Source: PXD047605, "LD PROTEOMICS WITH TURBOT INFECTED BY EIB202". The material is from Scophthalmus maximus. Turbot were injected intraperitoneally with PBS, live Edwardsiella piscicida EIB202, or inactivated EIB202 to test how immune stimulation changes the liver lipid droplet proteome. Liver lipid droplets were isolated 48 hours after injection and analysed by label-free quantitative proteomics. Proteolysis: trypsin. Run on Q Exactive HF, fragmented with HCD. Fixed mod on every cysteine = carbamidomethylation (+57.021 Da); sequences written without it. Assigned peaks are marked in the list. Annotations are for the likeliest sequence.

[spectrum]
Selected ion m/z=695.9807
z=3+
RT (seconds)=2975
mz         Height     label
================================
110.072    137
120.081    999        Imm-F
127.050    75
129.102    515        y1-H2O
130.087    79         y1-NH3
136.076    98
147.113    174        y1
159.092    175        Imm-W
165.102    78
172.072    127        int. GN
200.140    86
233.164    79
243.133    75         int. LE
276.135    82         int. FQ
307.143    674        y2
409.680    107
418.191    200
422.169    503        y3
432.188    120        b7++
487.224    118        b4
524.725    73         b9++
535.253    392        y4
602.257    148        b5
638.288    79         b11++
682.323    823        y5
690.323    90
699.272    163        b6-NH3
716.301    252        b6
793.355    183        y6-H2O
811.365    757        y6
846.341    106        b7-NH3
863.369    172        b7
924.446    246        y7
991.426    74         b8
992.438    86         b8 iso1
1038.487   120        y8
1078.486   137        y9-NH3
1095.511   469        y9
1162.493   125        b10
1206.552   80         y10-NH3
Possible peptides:
  GDKWDNFQGNLEFIDCK, 99%
Calculated monoisotopic mass: 2084.9262 Da
Precursor error: -2.8 ppm
Share of listed intensity explained: 90%
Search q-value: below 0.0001
Observed mass: 2084.920 Da